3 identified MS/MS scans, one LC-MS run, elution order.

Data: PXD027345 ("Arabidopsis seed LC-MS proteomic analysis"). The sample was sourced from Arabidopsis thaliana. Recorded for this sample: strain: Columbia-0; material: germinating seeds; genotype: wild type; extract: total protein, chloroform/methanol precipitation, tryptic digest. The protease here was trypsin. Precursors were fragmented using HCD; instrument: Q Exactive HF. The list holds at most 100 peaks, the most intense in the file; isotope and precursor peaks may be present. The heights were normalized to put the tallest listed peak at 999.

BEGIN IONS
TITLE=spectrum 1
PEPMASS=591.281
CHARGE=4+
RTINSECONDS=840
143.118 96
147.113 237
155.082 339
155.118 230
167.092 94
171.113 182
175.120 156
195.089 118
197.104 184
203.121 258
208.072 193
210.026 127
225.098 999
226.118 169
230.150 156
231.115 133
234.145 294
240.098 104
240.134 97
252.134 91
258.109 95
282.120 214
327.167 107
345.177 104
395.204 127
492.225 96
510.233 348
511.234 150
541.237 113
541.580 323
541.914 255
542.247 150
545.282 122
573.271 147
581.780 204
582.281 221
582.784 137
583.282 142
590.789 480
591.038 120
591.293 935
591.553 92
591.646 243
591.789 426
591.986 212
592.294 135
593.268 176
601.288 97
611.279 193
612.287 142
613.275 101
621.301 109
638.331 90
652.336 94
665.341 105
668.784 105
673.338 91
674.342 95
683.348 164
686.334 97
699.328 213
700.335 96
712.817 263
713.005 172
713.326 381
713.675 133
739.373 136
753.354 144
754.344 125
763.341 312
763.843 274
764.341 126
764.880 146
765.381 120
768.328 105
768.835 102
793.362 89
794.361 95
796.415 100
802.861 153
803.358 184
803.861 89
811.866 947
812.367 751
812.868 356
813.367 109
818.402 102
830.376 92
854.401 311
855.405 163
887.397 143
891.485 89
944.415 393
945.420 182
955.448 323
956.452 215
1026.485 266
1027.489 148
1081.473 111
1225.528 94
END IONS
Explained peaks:
147.113  y1
234.145  y2
699.328  y6
830.376  y7
887.397  y8
944.415  y9
1081.473  y10
541.237  y10++
1225.528  y12
712.817  y14++
763.341  y15++
811.866  y16++
541.580  y16+++
713.005  y21+++
225.098  b2
282.120  b3
395.204  b4
510.233  b5
611.279  b6
739.373  b7
345.177  y3-NH3
668.784  y13-NH3++
802.861  y16-H2O++
803.358  y16-NH3++
492.225  b5-H2O
593.268  b6-H2O
197.104  a2
583.282  a6
143.118  int GL-CO
167.092  int HG-CO
171.113  int GL
195.089  int HG
230.150  int TK
511.234  b5 iso1
541.914  y16+++ iso1
542.247  y16+++ iso2
612.287  b6 iso1
700.335  y6 iso1
763.843  y15++ iso1
764.341  y15++ iso2
803.861  y16-NH3++ iso1
812.367  y16++ iso1
812.868  y16++ iso2
813.367  y16++ iso3
945.420  y9 iso1
Peptide candidates:
  SHGLDTKPTAQGSHGGMSSYQSK selected as M+1 (confidence 99%)
Molecular formula: C97H153N31O36S; Observed mass: 2361.095 Da (M+1 peak)

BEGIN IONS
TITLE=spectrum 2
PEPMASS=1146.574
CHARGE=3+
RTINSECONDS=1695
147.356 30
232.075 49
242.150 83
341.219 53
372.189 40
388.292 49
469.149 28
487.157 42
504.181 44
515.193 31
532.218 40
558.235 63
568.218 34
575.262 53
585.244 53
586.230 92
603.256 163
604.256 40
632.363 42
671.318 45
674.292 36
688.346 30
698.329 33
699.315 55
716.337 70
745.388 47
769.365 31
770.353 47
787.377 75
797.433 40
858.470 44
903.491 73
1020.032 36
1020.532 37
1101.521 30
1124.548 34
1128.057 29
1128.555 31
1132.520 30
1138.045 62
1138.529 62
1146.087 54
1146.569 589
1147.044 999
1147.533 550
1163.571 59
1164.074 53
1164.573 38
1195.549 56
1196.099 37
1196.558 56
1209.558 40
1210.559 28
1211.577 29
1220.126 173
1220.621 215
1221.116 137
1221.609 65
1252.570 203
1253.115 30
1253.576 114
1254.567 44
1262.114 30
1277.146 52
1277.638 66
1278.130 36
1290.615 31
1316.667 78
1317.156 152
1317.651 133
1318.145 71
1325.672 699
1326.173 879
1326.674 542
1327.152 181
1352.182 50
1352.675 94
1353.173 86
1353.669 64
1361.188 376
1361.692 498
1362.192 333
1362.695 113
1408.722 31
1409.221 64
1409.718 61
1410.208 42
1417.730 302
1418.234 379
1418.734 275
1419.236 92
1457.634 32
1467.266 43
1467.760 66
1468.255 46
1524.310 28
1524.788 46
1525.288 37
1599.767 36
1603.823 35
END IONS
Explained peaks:
388.292  y3
632.363  y5
903.491  y7
1417.730  y12
1128.057  y21++
1163.571  y22++
1220.126  y23++
1277.146  y25++
1325.672  y26++
1361.188  y27++
1467.266  y29++
232.075  b2
504.181  b5
603.256  b6
716.337  b7
787.377  b8
1316.667  y26-H2O++
1317.156  y26-NH3++
1352.182  y27-H2O++
1352.675  y27-NH3++
1408.722  y28-H2O++
1409.221  y28-NH3++
487.157  b5-NH3
585.244  b6-H2O
586.230  b6-NH3
698.329  b7-H2O
699.315  b7-NH3
769.365  b8-H2O
770.353  b8-NH3
575.262  a6
688.346  a7
242.150  int GIA
372.189  int GTNV
604.256  b6 iso1
1128.555  y21++ iso1
1164.074  y22++ iso1
1164.573  y22++ iso2
1220.621  y23++ iso1
1221.116  y23++ iso2
1221.609  y23++ iso3
1277.638  y25++ iso1
1278.130  y25++ iso2
1317.651  y26-NH3++ iso1
1318.145  y26-NH3++ iso2
1326.173  y26++ iso1
1326.674  y26++ iso2
1353.173  y27-NH3++ iso1
1353.669  y27-NH3++ iso2
1361.692  y27++ iso1
1362.192  y27++ iso2
1362.695  y27++ iso3
1409.718  y28-NH3++ iso1
1410.208  y28-NH3++ iso2
1418.734  y12 iso1
1467.760  y29++ iso1
1468.255  y29++ iso2
Peptide candidates:
  AC[Carbamidomethyl]GTNVIAPGGIAASAQSAANHNATIDRDEDKIK selected as M+1 (confidence 99%)
Molecular formula: C141H234N46O52S; Observed mass: 3436.700 Da (M+1 peak)

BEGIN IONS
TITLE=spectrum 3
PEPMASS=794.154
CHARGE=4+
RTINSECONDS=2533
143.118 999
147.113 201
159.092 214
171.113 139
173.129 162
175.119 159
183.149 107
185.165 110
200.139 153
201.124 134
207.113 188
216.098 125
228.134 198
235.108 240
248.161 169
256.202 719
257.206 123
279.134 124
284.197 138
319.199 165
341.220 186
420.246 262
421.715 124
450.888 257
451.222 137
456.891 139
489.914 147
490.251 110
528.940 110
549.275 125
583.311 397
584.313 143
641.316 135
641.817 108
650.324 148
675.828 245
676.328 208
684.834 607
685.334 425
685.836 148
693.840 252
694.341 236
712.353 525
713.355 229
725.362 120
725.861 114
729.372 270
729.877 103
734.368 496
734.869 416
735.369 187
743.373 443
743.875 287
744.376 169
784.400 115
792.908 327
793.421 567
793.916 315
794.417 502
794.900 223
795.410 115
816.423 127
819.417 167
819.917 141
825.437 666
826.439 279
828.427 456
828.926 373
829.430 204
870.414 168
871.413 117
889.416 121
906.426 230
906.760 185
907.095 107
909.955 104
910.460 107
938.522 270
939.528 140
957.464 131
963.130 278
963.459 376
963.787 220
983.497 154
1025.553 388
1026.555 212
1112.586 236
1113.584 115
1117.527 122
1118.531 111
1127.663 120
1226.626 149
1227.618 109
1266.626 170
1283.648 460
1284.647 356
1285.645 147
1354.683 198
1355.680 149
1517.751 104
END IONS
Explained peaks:
147.113  y1
248.161  y2
319.199  y3
420.246  y4
583.311  y5
712.353  y6
825.437  y7
938.522  y8
1025.553  y9
1112.586  y10
1226.626  y11
1283.648  y12
1354.683  y13
1517.751  y14
870.414  b8
983.497  b9
549.275  b10++
650.324  b12++
693.840  b13++
743.373  b14++
528.940  b15+++
828.427  b16++
909.955  b17++
1266.626  y12-NH3
641.316  b12-H2O++
684.834  b13-H2O++
734.368  b14-H2O++
784.400  b15-NH3++
819.417  b16-H2O++
143.118  int VA-CO
171.113  int VA
173.129  int SI-CO
200.139  int IN-CO
201.124  int SI
207.113  int AY-CO
216.098  int NT
228.134  int IN
235.108  int AY
341.220  int IIN
584.313  y5 iso1
641.817  b12-H2O++ iso1
685.334  b13-H2O++ iso1
685.836  b13-H2O++ iso2
694.341  b13++ iso1
713.355  y6 iso1
734.869  b14-H2O++ iso1
735.369  b14-H2O++ iso2
743.875  b14++ iso1
744.376  b14++ iso2
819.917  b16-H2O++ iso1
826.439  y7 iso1
828.926  b16++ iso1
829.430  b16++ iso2
871.413  b8 iso1
910.460  b17++ iso1
939.528  y8 iso1
1026.555  y9 iso1
1113.584  y10 iso1
1284.647  y12 iso1
1285.645  y12 iso2
1355.680  y13 iso1
Peptide candidates:
  HMKEGSSIINTTSVVAYAGNSSLLEYTATK selected as M+1 (confidence 99%)
Molecular formula: C137H222N36O48S; Observed mass: 3172.587 Da (M+1 peak)